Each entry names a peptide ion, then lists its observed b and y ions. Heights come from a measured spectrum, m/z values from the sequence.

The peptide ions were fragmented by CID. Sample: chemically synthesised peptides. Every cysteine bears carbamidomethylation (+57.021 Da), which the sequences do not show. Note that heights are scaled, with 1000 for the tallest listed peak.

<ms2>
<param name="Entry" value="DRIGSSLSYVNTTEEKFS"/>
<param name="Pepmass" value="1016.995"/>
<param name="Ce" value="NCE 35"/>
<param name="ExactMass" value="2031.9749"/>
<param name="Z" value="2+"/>
<mz_array>381.213 385.219 442.241 490.246 510.256 529.273 609.288 616.305 639.298 647.325 652.804 709.346 729.389 740.346 762.370 796.378 816.421 826.892 841.394 881.431 959.481 979.484 1054.505 1078.553 1192.596 1217.568 1293.643 1304.600 1394.691 1417.685 1504.717 1523.734 1591.749 1648.770 1652.776 1761.854 1780.871</mz_array>
<intensity_array>166 70 52 26 247 107 62 122 128 72 52 29 375 148 118 146 394 137 252 135 178 720 230 1000 312 141 260 113 174 51 26 330 27 11 258 17 17</intensity_array>
<ann>"y3" "b3" "b4" "b9²⁺" "y4" "b5" "y10²⁺" "b6" "y5" "b12²⁺" "y11²⁺" "y12²⁺" "b7" "y6" "b14²⁺" "y14²⁺" "b8" "b15²⁺" "y7" "y16²⁺" "y17²⁺" "b9" "y9" "b10" "b11" "y10" "b12" "y11" "b13" "y12" "y13" "b14" "y14" "y15" "b15" "y16" "b16"</ann>
</ms2>

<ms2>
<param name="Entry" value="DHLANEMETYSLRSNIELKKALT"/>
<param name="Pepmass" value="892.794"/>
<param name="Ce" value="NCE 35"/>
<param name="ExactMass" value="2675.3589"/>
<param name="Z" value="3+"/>
<mz_array>253.093 276.132 304.187 337.234 340.654 366.177 406.174 432.282 437.214 458.297 515.319 521.219 551.257 560.377 646.267 673.461 680.300 693.427 702.809 780.859 802.503 811.340 818.475 824.375 868.999 881.397 915.587 933.520 937.939 940.383 999.040 1002.460 1029.630 1041.431 1059.002 1063.562 1116.662 1120.583 1123.050 1156.102 1204.494 1212.644 1222.616 1272.763 1279.158 1291.526 1385.848 1404.610 1472.880 1560.711 1635.943 1647.743 1736.990 1866.033 1997.074</mz_array>
<intensity_array>56 3 5 8 4 168 7 51 55 6 9 9 37 34 29 60 118 35 34 95 62 110 106 123 148 277 37 88 39 95 98 139 24 115 68 120 56 1000 93 955 64 635 215 15 71 5 6 7 10 1 4 2 3 6 1</intensity_array>
<ann>"b2" "b5²⁺" "y3" "y6²⁺" "b6²⁺" "b3" "b7²⁺" "y4" "b4" "y8²⁺" "y9²⁺" "b9²⁺" "b5" "y5" "b11²⁺" "y6" "b6" "y12²⁺" "b12²⁺" "b13²⁺" "y7" "b7" "y14²⁺" "b14²⁺" "y15²⁺" "b15²⁺" "y8" "y16²⁺" "b16²⁺" "b8" "y17²⁺" "b17²⁺" "y9" "b9" "b18²⁺" "y18²⁺" "y10" "y19²⁺" "b19²⁺" "y20²⁺" "b10" "y21²⁺" "b21²⁺" "y11" "b22²⁺" "b11" "y12" "b12" "y13" "b13" "y14" "b14" "y15" "y16" "y17"</ann>
</ms2>

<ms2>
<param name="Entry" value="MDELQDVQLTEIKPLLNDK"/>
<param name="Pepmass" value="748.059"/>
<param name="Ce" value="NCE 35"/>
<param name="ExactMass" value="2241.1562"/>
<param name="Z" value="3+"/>
<mz_array>245.137 247.075 262.140 350.205 376.117 376.183 414.253 470.795 489.201 489.267 535.316 585.840 602.351 617.260 642.382 699.404 706.411 732.287 755.946 772.387 813.459 827.499 831.355 877.456 877.488 933.998 934.030 940.583 959.414 998.552 1048.533 1056.065 1069.625 1072.498 1170.673 1173.546 1283.757 1302.588 1411.816 1415.672 1510.884 1625.911</mz_array>
<intensity_array>24 83 11 6 167 167 21 50 125 125 31 82 21 58 81 105 235 63 82 3 678 39 23 1000 1000 526 526 98 16 473 27 403 21 24 19 12 5 9 4 7 2 1</intensity_array>
<ann>"y4²⁺" "b2" "y2" "y6²⁺" "b3" "y3" "y7²⁺" "y8²⁺" "b4" "y4" "y9²⁺" "y10²⁺" "y5" "b5" "y11²⁺" "y6" "y12²⁺" "b6" "y13²⁺" "b13²⁺" "y14²⁺" "y7" "b7" "b15²⁺" "y15²⁺" "b16²⁺" "y16²⁺" "y8" "b8" "y17²⁺" "b18²⁺" "y18²⁺" "y9" "b9" "y10" "b10" "y11" "b11" "y12" "b12" "y13" "y14"</ann>
</ms2>

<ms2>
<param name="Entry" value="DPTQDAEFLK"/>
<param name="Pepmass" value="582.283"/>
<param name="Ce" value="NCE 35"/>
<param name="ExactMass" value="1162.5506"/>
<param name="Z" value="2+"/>
<mz_array>213.087 260.197 314.135 407.265 425.719 442.193 476.243 524.769 536.308 557.220 607.345 628.257 722.372 757.300 850.430 904.368 951.478 1017.452 1048.531</mz_array>
<intensity_array>107 79 181 274 58 197 460 392 161 157 268 88 1000 144 560 118 304 209 4</intensity_array>
<ann>"b2" "y2" "b3" "y3" "y7²⁺" "b4" "y8²⁺" "y9²⁺" "y4" "b5" "y5" "b6" "y6" "b7" "y7" "b8" "y8" "b9" "y9"</ann>
</ms2>

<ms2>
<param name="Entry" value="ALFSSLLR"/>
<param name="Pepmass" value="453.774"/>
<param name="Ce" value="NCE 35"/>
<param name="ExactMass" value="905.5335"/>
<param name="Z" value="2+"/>
<mz_array>175.119 185.128 244.663 288.179 288.203 332.197 361.713 401.287 418.255 419.229 488.319 506.261 575.351 619.345 722.420 732.429 835.504</mz_array>
<intensity_array>39 360 1 97 97 146 366 99 26 86 190 33 394 44 1000 50 3</intensity_array>
<ann>"y1" "b2" "y4²⁺" "y5²⁺" "y2" "b3" "y6²⁺" "y3" "y7²⁺" "b4" "y4" "b5" "y5" "b6" "y6" "b7" "y7"</ann>
</ms2>

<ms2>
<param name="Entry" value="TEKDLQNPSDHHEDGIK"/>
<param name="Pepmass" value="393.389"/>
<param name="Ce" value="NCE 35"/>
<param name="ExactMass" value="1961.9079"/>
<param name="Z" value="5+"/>
<mz_array>147.113 159.113 180.100 216.626 231.098 233.454 237.613 260.197 279.140 281.148 294.155 317.218 317.482 349.677 358.185 359.193 378.844 415.206 416.858 418.206 422.530 432.245 459.544 468.216 474.219 475.720 507.249 511.231 519.236 549.573 561.288 564.762 567.762 568.580 578.280 587.304 606.275 621.294 624.784 633.291 698.347 715.362 766.342 829.405 835.406 852.366</mz_array>
<intensity_array>44 18 4 10 97 6 22 19 215 48 48 164 164 162 108 31 1000 142 197 291 38 62 155 142 64 491 17 48 128 27 38 26 204 233 15 38 21 12 101 21 45 29 2 13 2 1</intensity_array>
<ann>"y1" "y3²⁺" "b3²⁺" "y4²⁺" "b2" "y6³⁺" "b4²⁺" "y2" "y7³⁺" "y5²⁺" "b5²⁺" "y3" "y8³⁺" "y6²⁺" "b6²⁺" "b3" "y10³⁺" "b7²⁺" "y11³⁺" "y7²⁺" "b11³⁺" "y4" "y12³⁺" "b12³⁺" "b4" "y8²⁺" "b9²⁺" "b13³⁺" "y9²⁺" "b14³⁺" "y5" "b10²⁺" "y10²⁺" "b15³⁺" "y15³⁺" "b5" "b16³⁺" "y16³⁺" "y11²⁺" "b11²⁺" "y6" "b6" "b13²⁺" "b7" "y7" "b15²⁺"</ann>
</ms2>

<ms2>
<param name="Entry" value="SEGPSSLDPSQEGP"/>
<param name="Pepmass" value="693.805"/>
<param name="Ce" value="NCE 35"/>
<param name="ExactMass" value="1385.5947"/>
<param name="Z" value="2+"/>
<mz_array>217.082 274.103 302.135 371.156 430.193 458.188 517.225 545.220 614.278 658.304 729.305 773.331 842.389 870.384 929.421 957.416 1016.453 1085.475 1113.506 1170.527 1214.517 1271.539</mz_array>
<intensity_array>19 18 31 35 41 48 40 43 999 470 609 1000 55 28 143 65 51 94 14 4 138 127</intensity_array>
<ann>"b2" "b3" "y3" "b4" "y4" "b5" "y5" "b6" "y6" "b7" "y7" "b8" "y8" "b9" "y9" "b10" "y10" "b11" "y11" "y12" "b12" "b13"</ann>
</ms2>

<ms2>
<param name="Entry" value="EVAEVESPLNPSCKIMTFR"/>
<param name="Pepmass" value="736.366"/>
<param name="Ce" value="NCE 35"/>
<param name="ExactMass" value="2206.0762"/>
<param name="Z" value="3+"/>
<mz_array>212.121 229.118 277.641 300.155 322.187 334.183 398.231 423.235 429.198 478.246 521.762 528.266 554.276 570.289 627.310 657.309 667.360 683.852 744.341 770.869 775.895 795.455 827.411 840.416 889.950 943.455 954.471 954.478 955.485 989.990 1016.990 1039.524 1042.517 1068.521 1139.570 1165.573 1253.613 1366.697 1412.636</mz_array>
<intensity_array>5 20 7 56 7 5 13 23 66 7 16 49 55 319 90 47 16 27 19 8 747 19 17 960 1000 18 224 224 50 686 9 3 7 28 72 2 5 1 7</intensity_array>
<ann>"y3²⁺" "b2" "y4²⁺" "b3" "y2" "y5²⁺" "y6²⁺" "y3" "b4" "y7²⁺" "y8²⁺" "b5" "y4" "y9²⁺" "y10²⁺" "b6" "y5" "y11²⁺" "b7" "b14²⁺" "y13²⁺" "y6" "b15²⁺" "y14²⁺" "y15²⁺" "b17²⁺" "y16²⁺" "b9" "y7" "y17²⁺" "b18²⁺" "y18²⁺" "y8" "b10" "y9" "b11" "y10" "y11" "b13"</ann>
</ms2>

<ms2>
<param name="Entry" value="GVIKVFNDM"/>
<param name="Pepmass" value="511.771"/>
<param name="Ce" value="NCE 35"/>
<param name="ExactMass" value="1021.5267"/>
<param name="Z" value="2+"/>
<mz_array>150.058 157.097 249.176 265.085 270.181 377.184 379.128 398.276 433.726 437.245 483.260 497.345 526.197 625.265 644.413 753.360 758.456 866.444 873.483 965.512</mz_array>
<intensity_array>93 114 30 399 194 45 711 217 487 389 630 525 326 388 1000 445 573 653 728 1</intensity_array>
<ann>"y1" "b2" "b5²⁺" "y2" "b3" "y6²⁺" "y3" "b4" "y7²⁺" "b8²⁺" "y8²⁺" "b5" "y4" "y5" "b6" "y6" "b7" "y7" "b8" "y8"</ann>
</ms2>

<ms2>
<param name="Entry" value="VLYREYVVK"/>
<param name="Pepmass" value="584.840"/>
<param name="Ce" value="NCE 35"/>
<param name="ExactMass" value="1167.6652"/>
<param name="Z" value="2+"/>
<mz_array>213.160 246.181 319.181 331.187 345.250 376.223 397.232 412.719 462.253 478.764 508.313 511.787 532.324 535.306 637.356 661.367 793.457 824.430 923.499 956.520 1022.567 1069.604</mz_array>
<intensity_array>18 164 3 9 34 13 19 51 19 77 156 49 57 112 46 152 45 193 963 110 1000 20</intensity_array>
<ann>"b2" "y2" "y5²⁺" "b5²⁺" "y3" "b3" "y6²⁺" "b6²⁺" "b7²⁺" "y7²⁺" "y4" "b8²⁺" "b4" "y8²⁺" "y5" "b5" "y6" "b6" "b7" "y7" "b8" "y8"</ann>
</ms2>

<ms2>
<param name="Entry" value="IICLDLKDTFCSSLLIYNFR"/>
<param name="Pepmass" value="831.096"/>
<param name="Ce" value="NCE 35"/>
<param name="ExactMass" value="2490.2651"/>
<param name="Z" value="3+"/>
<mz_array>300.150 322.187 387.206 413.235 436.230 486.265 500.290 513.293 536.789 599.294 610.323 615.317 636.824 690.339 710.358 712.378 728.401 733.855 760.882 777.371 818.395 825.462 856.496 882.443 890.455 938.546 946.997 971.523 996.498 1025.578 1053.040 1072.571 1085.550 1112.610 1133.056 1159.084 1219.639 1272.641 1379.670 1419.709 1553.734 1635.784</mz_array>
<intensity_array>43 79 75 17 287 27 112 67 33 1000 59 100 117 57 226 958 233 97 140 140 165 506 103 36 522 337 662 101 123 118 220 169 99 103 206 168 83 27 7 37 36 12</intensity_array>
<ann>"y4²⁺" "y2" "b3" "y6²⁺" "y3" "b8²⁺" "b4" "y8²⁺" "b9²⁺" "y4" "b10²⁺" "b5" "y10²⁺" "b11²⁺" "y11²⁺" "y5" "b6" "b12²⁺" "y12²⁺" "b13²⁺" "y13²⁺" "y6" "b7" "y14²⁺" "b15²⁺" "y7" "b16²⁺" "b8" "y16²⁺" "y8" "y17²⁺" "b9" "b18²⁺" "y9" "y18²⁺" "b19²⁺" "b10" "y10" "b11" "y11" "b13" "y13"</ann>
</ms2>

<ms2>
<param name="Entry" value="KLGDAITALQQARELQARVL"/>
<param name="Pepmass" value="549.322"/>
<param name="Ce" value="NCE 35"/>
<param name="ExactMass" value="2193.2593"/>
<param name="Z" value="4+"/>
<mz_array>194.139 231.170 242.186 243.140 293.687 299.208 328.870 350.205 350.229 352.549 385.724 387.271 395.235 414.235 437.921 442.266 456.265 458.309 475.616 485.272 492.801 499.279 499.295 506.295 528.320 532.978 536.974 570.325 570.672 579.660 586.367 592.349 594.351 598.356 603.339 605.843 632.694 655.373 656.378 699.404 699.451 712.920 748.415 748.439 770.441 798.963 804.957 828.494 855.505 868.986 883.525 904.505 948.537 982.555 984.595 1011.583 1033.589 1055.632 1139.642</mz_array>
<intensity_array>1 32 40 43 34 31 37 83 83 12 117 82 99 82 149 222 243 304 198 164 348 176 176 352 669 347 505 328 328 65 463 665 19 208 159 116 27 297 986 164 164 307 1000 1000 259 110 58 38 39 44 77 12 9 3 35 23 1 2 1</intensity_array>
<ann>"y3²⁺" "y2" "b2" "b5²⁺" "y5²⁺" "b3" "y8³⁺" "b7²⁺" "y6²⁺" "y9³⁺" "b8²⁺" "y3" "y10³⁺" "b4" "y11³⁺" "b9²⁺" "b13³⁺" "y4" "y12³⁺" "b5" "y8²⁺" "b14³⁺" "y13³⁺" "b10²⁺" "y9²⁺" "y14³⁺" "b15³⁺" "b11²⁺" "y15³⁺" "b16³⁺" "y5" "y10²⁺" "y16³⁺" "b6" "b17³⁺" "b12²⁺" "y17³⁺" "b18³⁺" "y11²⁺" "b7" "y6" "y12²⁺" "b14²⁺" "y13²⁺" "b8" "y14²⁺" "b15²⁺" "y7" "y15²⁺" "b16²⁺" "b9" "b17²⁺" "y17²⁺" "b18²⁺" "y8" "b10" "y19²⁺" "y9" "b11"</ann>
</ms2>

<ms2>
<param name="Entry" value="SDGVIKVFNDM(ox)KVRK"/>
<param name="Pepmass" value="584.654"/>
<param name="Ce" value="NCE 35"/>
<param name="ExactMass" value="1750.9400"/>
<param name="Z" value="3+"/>
<mz_array>203.066 260.088 265.692 303.214 339.210 350.205 359.156 396.723 402.282 453.745 472.240 480.761 527.279 530.377 538.275 576.813 600.335 611.792 640.861 675.840 677.413 697.403 699.404 725.374 746.937 775.448 792.440 803.424 832.961 846.472 906.483 960.515 1053.551 1075.542 1152.619 1222.577 1280.714 1350.672 1449.741</mz_array>
<intensity_array>53 113 10 30 291 2 104 17 80 42 46 10 125 98 15 93 30 10 266 14 46 1000 54 62 46 461 24 112 55 26 17 17 19 129 14 5 1 1 1</intensity_array>
<ann>"b2" "b3" "y4²⁺" "y2" "y5²⁺" "b7²⁺" "b4" "y6²⁺" "y3" "y7²⁺" "b5" "b9²⁺" "y8²⁺" "y4" "b10²⁺" "y9²⁺" "b6" "b11²⁺" "y10²⁺" "b12²⁺" "y5" "y11²⁺" "b7" "b13²⁺" "y12²⁺" "y13²⁺" "y6" "b14²⁺" "y14²⁺" "b8" "y7" "b9" "y8" "b10" "y9" "b11" "y10" "b12" "b13"</ann>
</ms2>

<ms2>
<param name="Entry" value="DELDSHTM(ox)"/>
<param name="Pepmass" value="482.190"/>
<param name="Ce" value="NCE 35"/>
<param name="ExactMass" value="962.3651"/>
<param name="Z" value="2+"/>
<mz_array>166.053 245.077 246.100 267.101 349.143 358.161 360.155 399.667 404.160 424.676 473.188 491.192 560.220 606.219 697.279 719.303 798.326 848.345</mz_array>
<intensity_array>117 480 55 70 17 120 60 68 35 47 1000 118 26 417 45 761 102 2</intensity_array>
<ann>"y1" "b2" "y4²⁺" "y2" "b6²⁺" "b3" "y6²⁺" "b7²⁺" "y3" "y7²⁺" "b4" "y4" "b5" "y5" "b6" "y6" "b7" "y7"</ann>
</ms2>